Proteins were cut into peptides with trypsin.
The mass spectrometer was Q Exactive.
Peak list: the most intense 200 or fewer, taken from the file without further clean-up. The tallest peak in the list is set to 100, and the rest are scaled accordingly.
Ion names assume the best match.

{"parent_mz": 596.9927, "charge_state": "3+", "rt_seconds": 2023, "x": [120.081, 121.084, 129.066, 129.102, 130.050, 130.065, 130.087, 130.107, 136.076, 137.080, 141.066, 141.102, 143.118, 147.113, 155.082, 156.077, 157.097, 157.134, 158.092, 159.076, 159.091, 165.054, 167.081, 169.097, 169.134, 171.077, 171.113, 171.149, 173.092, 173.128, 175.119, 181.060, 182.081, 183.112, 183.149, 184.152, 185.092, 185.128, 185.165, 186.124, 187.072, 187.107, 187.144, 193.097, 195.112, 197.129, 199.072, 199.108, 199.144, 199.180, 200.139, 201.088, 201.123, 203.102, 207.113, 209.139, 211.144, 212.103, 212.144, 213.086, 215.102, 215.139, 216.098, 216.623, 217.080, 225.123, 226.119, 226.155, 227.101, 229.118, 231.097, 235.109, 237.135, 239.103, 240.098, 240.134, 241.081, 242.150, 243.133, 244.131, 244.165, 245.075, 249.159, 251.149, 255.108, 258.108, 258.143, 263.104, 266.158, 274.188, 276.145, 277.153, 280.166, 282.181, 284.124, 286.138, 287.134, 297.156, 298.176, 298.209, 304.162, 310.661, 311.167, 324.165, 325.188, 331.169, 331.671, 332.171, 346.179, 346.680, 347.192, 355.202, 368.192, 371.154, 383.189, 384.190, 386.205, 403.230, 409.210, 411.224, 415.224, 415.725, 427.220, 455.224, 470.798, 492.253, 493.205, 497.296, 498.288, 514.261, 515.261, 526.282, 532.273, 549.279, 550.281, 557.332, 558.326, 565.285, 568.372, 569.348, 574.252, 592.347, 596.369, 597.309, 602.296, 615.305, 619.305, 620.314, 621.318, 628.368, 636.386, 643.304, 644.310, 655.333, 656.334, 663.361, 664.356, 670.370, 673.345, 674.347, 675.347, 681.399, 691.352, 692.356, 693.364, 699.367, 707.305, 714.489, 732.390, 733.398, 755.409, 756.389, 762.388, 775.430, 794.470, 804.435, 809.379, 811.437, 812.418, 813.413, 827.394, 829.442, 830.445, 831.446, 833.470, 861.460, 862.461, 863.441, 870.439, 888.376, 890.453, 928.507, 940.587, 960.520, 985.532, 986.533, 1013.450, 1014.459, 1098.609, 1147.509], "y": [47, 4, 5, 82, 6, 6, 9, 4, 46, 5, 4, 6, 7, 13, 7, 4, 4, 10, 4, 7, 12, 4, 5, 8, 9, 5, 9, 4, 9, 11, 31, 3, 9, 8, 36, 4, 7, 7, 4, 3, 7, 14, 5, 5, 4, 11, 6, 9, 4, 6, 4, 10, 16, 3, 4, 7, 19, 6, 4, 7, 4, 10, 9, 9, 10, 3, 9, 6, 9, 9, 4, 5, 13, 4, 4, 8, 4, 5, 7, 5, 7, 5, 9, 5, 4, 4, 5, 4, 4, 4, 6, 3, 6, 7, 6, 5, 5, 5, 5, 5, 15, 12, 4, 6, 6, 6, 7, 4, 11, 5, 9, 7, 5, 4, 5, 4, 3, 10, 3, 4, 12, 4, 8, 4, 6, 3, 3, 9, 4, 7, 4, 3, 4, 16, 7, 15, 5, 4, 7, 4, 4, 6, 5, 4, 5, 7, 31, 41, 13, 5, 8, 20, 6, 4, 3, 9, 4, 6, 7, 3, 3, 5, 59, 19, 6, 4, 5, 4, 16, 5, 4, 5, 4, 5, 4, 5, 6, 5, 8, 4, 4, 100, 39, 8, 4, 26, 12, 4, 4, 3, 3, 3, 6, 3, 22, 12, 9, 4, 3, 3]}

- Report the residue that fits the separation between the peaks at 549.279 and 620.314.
  The observed gap, 71.035, agrees with the residue mass of alanine (A), 71.037.

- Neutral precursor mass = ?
  In daltons, 1787.956, from (m/z − 1.00728) × 3.

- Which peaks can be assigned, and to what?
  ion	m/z
y1	175.119
y2	304.162
y3	403.230
y4	532.273
y5	619.305
y6	732.390
y7	829.442
y7^2	415.224
y8	928.507
y9	985.532
y10	1098.609
b2	237.135
b3	324.165
b5	492.253
b6	549.279
b7	620.314
b7^2	310.661
b8	691.352
b8^2	346.179
b9	804.435
b10	861.460
b11	960.520
y1-NH3	158.092
y2-NH3	287.134
y3-NH3	386.205
y4-H2O	514.261
y7-H2O	811.437
y7-NH3	812.418
b8-H2O	673.345
a2	209.139
a8	663.361
int(PAG)	226.119
int(AIG)	242.150
int(PLS-H2O)	280.166
int(PAGA)	297.156
int(PLS)	298.176
int(PAGAA)	368.192
int(PLSE)	427.220
int(PLSEVE)	655.333
b8^2+i	346.680
y7^2+i	415.725
y4-H2O+i	515.261
b6+i	550.281
b7+i	621.318
b8-H2O+i	674.347
b8+i	692.356
b8+2i	693.364
y6+i	733.398
y7+i	830.445
y7+2i	831.446
b10+i	862.461
y9+i	986.533

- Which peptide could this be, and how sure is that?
  1) HVSPAGAAIGVPLSEVER, 0.99

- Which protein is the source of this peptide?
  Bifunctional purine biosynthesis protein (AA0117_g4804, A0A177DCP1, Alternaria alternata), residues 266 to 283.

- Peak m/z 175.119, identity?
  Ion: y1. m/z: 175.119. Corresponds to the last residue (R), charge 1+.

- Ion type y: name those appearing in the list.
  y1, y2, y3, y4, y5, y6, y7, y8, y9 and y10.